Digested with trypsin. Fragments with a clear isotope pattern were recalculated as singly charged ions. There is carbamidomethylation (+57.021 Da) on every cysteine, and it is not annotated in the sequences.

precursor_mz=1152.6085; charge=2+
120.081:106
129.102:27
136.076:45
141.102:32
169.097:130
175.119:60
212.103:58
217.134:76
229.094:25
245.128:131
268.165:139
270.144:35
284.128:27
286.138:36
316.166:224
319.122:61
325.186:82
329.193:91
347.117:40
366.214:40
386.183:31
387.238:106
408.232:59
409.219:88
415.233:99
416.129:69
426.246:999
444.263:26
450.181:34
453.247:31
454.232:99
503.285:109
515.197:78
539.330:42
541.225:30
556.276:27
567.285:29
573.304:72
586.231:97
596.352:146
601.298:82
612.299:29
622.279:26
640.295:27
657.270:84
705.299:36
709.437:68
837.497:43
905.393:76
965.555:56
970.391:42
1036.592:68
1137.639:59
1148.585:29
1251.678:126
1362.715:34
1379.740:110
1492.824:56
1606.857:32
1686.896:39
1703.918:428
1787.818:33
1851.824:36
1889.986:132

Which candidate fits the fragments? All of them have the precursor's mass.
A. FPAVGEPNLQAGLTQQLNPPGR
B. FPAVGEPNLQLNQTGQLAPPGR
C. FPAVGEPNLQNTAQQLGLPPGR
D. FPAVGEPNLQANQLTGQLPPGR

Candidate C, FPAVGEPNLQNTAQQLGLPPGR.

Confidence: confident, 99%
Fragment ions: y1+ (175.119); y3+ (329.193); y4+ (426.246); y5+ (539.330); y6+ (596.352); y7+ (709.437); y8+ (837.497); y9+ (965.555); y10+ (1036.592); y11+ (1137.639); y12+ (1251.678); y13+ (1379.740); y14+ (1492.824); y15+ (1606.857); y16+ (1703.918); y18+ (1889.986); b2+ (245.128); b3+ (316.166); b4+ (415.233); b6+ (601.298); y4-H2O+ (408.232); y4-NH3+ (409.219); y13-NH3+ (1362.715); y16-NH3+ (1686.896); a2+ (217.134); a4+ (387.238); a6+ (573.304); internal PA-CO (141.102); internal PA (169.097); internal PN (212.103); internal PAV (268.165); internal VGE (286.138); internal PNL (325.186); internal PNLQ (453.247); internal EPNL (454.232); internal PNLQN (567.285); imm F (120.081)